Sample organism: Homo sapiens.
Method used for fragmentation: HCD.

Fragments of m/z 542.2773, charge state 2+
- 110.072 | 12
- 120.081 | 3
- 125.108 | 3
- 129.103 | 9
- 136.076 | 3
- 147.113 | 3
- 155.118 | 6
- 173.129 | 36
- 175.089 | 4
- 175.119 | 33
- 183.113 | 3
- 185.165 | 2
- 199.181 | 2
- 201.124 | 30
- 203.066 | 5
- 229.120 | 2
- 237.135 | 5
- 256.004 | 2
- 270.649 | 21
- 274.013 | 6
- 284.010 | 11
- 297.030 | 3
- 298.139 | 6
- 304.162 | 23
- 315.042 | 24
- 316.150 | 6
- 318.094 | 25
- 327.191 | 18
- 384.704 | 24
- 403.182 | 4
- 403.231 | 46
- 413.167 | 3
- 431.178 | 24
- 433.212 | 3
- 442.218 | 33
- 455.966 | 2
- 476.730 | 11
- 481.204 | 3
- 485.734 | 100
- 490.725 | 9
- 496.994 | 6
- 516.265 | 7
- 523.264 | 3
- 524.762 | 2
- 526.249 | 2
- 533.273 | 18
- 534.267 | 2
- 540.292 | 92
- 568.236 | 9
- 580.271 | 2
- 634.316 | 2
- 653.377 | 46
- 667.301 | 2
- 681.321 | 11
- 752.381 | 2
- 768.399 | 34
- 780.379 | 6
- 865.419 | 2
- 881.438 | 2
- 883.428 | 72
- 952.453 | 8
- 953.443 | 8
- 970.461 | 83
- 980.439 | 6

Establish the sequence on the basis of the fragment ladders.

For the precursor at m/z 542.2773 in charge state 2+, the neutral mass is 1082.540 Da.

Here is the y series, read from the C-terminus and starting from water plus a proton (19.018):
y1 175.119: +156.101 = R
y2 304.162: +129.043 = E
y3 403.231: +99.069 = V
y4 540.292: +137.061 = H
y5 653.377: +113.085 = L/I
y6 768.399: +115.022 = D
y7 883.428: +115.029 = D
y8 970.461: +87.033 = S
The last y ion falls 113.09 short of MH+, which corresponds to L/I

b-ion series, N-terminus onward, starting at 1.007 (a proton):
b2 201.124: +200.117 = a gap that could be L/I + S, or T + V
b3 316.150: +115.026 = D
b4 431.178: +115.028 = D
b6 681.321: +250.143 = a gap that could be H + L/I
Step from the last b ion to MH+ less water: 384.22 = an open gap

The peptide comes out as LSDDLHVER, calculated mass 1082.536 Da. The masses do not tell L from I, so that choice is not read from the ladders.

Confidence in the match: secure
Fragment annotation:
110.072,imm. H
173.129,a(2)
175.119,y(1)
183.113,b(2)-H2O
201.124,b(2)
203.066,int SD
229.120,int DL
237.135,int HV
270.649,y(4)++
298.139,b(3)-H2O
304.162,y(2)
316.150,b(3)
318.094,int SDD
327.191,y(5)++
384.704,y(6)++
403.182,a(4)
403.231,y(3)
413.167,b(4)-H2O
431.178,b(4)
433.212,y(7)-H2O++
442.218,y(7)++
476.730,y(8)-H2O++
481.204,int DDLH
485.734,y(8)++
523.264,y(4)-NH3
526.249,b(5)-H2O
533.273,prec-H2O++
540.292,y(4)
653.377,y(5)
681.321,b(6)
768.399,y(6)
865.419,y(7)-H2O
883.428,y(7)
952.453,y(8)-H2O
953.443,y(8)-NH3
970.461,y(8)